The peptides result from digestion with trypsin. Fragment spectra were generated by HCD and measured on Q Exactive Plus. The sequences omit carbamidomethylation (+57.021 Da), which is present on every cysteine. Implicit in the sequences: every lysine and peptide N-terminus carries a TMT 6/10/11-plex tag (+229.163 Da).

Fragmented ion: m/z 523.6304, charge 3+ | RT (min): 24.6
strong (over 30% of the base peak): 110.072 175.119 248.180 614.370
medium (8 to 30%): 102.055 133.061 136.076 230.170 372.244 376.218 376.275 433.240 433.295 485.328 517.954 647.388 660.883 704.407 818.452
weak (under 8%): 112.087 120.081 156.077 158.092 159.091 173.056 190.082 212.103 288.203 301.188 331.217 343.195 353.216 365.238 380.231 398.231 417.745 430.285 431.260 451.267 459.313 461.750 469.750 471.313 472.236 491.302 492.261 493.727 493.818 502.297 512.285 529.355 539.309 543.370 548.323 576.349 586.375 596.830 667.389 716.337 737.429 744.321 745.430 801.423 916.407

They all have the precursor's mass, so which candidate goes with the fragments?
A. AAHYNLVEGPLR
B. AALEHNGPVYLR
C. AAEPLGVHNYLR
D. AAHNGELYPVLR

Option B.

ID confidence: confident
Assignments:
110.072 → immonium H
614.370 → b4
175.119 → y1
704.407 → y6
376.218 → b5²⁺
230.170 → intact tag
818.452 → y7
485.328 → b3
517.954 → precursor-NH3³⁺
433.240 → b6²⁺
647.388 → y5
372.244 → b2
136.076 → immonium Y
102.055 → immonium E
112.087 → immonium R-NH3
288.203 → y2
461.750 → b7²⁺
801.423 → y7-NH3
586.375 → a4
469.750 → y8-NH3²⁺
451.267 → y3
158.092 → y1-NH3